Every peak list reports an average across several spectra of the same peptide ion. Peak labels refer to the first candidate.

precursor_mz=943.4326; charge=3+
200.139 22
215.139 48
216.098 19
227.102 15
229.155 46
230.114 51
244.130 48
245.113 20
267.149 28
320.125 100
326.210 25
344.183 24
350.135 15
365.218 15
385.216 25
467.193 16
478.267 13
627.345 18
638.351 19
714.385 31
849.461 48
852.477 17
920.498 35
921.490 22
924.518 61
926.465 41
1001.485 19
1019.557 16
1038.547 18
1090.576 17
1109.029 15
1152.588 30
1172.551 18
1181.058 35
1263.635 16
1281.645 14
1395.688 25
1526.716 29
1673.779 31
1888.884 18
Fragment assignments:
267.15	y2-NH3
344.18	internal-EIT
385.22	y3
627.35	y5
714.39	y6
924.52	y8
1001.49	y17²⁺
1038.55	y9
1109.03	y19²⁺
1152.59	y10
1172.55	y21-NH3²⁺
1181.06	y21²⁺
1263.64	y11-NH3
1395.69	y12
1526.72	y13
1673.78	y14
1888.88	y16
Assignment: E[+43.9898]FFGSSQLSQFMDQNNPLSEITHK, almost certain, 99%
PTMs: carboxylation on E1
Chemical formula: C123H182N32O43S
Theoretical neutral mass: 2827.2759 Da
Explained intensity: 39%
Protein: DNA-directed RNA polymerase subunit beta (rpoB, P0A8V2)
Residues whose order the peaks leave open: E1-F3, G4-S5, S6-Q7, S9-Q10, D13-Q14, P17-L18, E20-I21, T22-K24

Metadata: Organism: Escherichia coli. The fragments were produced by HCD.